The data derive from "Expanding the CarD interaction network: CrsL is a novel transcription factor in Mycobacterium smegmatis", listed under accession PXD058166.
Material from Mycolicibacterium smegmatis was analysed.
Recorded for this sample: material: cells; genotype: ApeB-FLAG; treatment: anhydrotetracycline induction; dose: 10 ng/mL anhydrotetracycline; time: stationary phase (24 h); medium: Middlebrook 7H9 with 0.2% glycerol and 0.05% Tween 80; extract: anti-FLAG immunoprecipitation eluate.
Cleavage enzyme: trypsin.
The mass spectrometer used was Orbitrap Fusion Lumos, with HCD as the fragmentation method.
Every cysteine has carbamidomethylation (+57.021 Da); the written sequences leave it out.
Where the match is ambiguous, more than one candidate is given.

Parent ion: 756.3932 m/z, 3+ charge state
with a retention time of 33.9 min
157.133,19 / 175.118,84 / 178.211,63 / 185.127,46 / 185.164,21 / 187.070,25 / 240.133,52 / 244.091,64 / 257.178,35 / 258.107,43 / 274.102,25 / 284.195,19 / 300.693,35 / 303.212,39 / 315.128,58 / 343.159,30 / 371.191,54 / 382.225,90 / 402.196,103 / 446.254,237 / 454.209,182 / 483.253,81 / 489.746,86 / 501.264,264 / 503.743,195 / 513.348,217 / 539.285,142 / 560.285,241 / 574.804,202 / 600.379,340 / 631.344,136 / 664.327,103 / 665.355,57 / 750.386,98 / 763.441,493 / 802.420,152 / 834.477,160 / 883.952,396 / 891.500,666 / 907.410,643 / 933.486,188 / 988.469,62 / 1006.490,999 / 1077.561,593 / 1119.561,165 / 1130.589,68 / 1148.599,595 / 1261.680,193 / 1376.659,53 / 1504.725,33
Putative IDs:
1) SGEKVYGDAVIAADGAYSPIKR	high
Mods: none
Precursor error: -0.7 ppm
Matched intensity: 86%
Cleavages seen: 15 of 21
Fragment matches: y1 at 175.118, y2 at 303.212, y4 at 513.348, y4²⁺ at 257.178, y5 at 600.379, y5²⁺ at 300.693, y6 at 763.441, y6²⁺ at 382.225, y7 at 834.477, y8 at 891.500, y8²⁺ at 446.254, y10 at 1077.561, y10²⁺ at 539.285, y11 at 1148.599, y11²⁺ at 574.804, y12 at 1261.680, y12²⁺ at 631.344, y16²⁺ at 802.420, y17²⁺ at 883.952, y18²⁺ at 933.486, y19³⁺ at 665.355, b3 at 274.102, b4 at 402.196, b5 at 501.264, b6 at 664.327, b9 at 907.410, b9²⁺ at 454.209, b10²⁺ at 503.743, b11 at 1119.561, b11²⁺ at 560.285, b14 at 1376.659, b16 at 1504.725, y11-H2O at 1130.589, b5-H2O at 483.253, b10-H2O at 988.469, p-H2O³⁺ at 750.386, int. IA-CO at 157.133, int. IA at 185.127, int. GE at 187.070, int. GDA at 244.091, int. AAD at 258.107, int. AVI at 284.195, int. AADG at 315.128, int. GDAV at 343.159, int. IAAD at 371.191